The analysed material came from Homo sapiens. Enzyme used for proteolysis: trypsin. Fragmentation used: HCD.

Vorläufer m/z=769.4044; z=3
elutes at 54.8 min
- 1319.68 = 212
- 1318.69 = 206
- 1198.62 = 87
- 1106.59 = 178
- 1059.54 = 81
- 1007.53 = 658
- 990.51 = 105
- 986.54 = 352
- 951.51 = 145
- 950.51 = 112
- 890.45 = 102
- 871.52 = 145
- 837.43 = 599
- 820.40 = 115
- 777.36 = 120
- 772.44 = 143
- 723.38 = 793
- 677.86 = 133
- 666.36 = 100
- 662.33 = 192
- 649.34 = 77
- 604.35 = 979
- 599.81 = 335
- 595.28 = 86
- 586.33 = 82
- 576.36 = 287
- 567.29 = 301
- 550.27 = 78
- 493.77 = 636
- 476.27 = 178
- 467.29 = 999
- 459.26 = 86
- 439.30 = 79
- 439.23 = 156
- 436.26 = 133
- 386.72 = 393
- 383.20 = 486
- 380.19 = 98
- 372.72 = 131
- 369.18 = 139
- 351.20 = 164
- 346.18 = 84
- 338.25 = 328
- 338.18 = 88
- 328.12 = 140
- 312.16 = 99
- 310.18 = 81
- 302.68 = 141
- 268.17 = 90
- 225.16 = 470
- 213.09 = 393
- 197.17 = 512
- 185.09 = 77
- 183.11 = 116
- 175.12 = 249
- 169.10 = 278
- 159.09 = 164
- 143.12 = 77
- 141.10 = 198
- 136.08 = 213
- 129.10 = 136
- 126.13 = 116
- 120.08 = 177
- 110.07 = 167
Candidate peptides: {"(+42.01)-LAIEHPAVDPDVGINGVQTYR": "confident, 99%"}
Chemical formula: C102H160N28O33
Monoisotopic mass: 2305.1703 Da
Share of listed intensity explained: 37%
Measured neutral mass: 2305.191 Da
Fragment matches:
- 1319.68 = 212 "y12 13C"
- 1318.69 = 206 "y12"
- 1198.62 = 87 "unassigned"
- 1106.59 = 178 "y10"
- 1059.54 = 81 "unassigned"
- 1007.53 = 658 "y9"
- 990.51 = 105 "y9-NH3"
- 986.54 = 352 "unassigned"
- 951.51 = 145 "unassigned"
- 950.51 = 112 "y8"
- 890.45 = 102 "unassigned"
- 871.52 = 145 "unassigned"
- 837.43 = 599 "y7"
- 820.40 = 115 "y7-NH3"
- 777.36 = 120 "unassigned"
- 772.44 = 143 "unassigned"
- 723.38 = 793 "y6"
- 677.86 = 133 "unassigned"
- 666.36 = 100 "y5"
- 662.33 = 192 "unassigned"
- 649.34 = 77 "y5-NH3"
- 604.35 = 979 "unassigned"
- 599.81 = 335 "unassigned"
- 595.28 = 86 "internal PAVDPD"
- 586.33 = 82 "unassigned"
- 576.36 = 287 "unassigned"
- 567.29 = 301 "y4"
- 550.27 = 78 "y4-NH3"
- 493.77 = 636 "unassigned"
- 476.27 = 178 "unassigned"
- 467.29 = 999 "unassigned"
- 459.26 = 86 "unassigned"
- 439.30 = 79 "unassigned"
- 439.23 = 156 "y3"
- 436.26 = 133 "unassigned"
- 386.72 = 393 "unassigned"
- 383.20 = 486 "internal PAVD"
- 380.19 = 98 "internal IEH"
- 372.72 = 131 "unassigned"
- 369.18 = 139 "internal PDVG"
- 351.20 = 164 "unassigned"
- 346.18 = 84 "unassigned"
- 338.25 = 328 "unassigned"
- 338.18 = 88 "y2"
- 328.12 = 140 "internal DPD"
- 312.16 = 99 "internal VDP"
- 310.18 = 81 "unassigned"
- 302.68 = 141 "unassigned"
- 268.17 = 90 "internal PAV"
- 225.16 = 470 "unassigned"
- 213.09 = 393 "unassigned"
- 197.17 = 512 "unassigned"
- 185.09 = 77 "unassigned"
- 183.11 = 116 "unassigned"
- 175.12 = 249 "y1"
- 169.10 = 278 "unassigned"
- 159.09 = 164 "unassigned"
- 143.12 = 77 "unassigned"
- 141.10 = 198 "unassigned"
- 136.08 = 213 "Y immonium"
- 129.10 = 136 "unassigned"
- 126.13 = 116 "unassigned"
- 120.08 = 177 "unassigned"
- 110.07 = 167 "H immonium"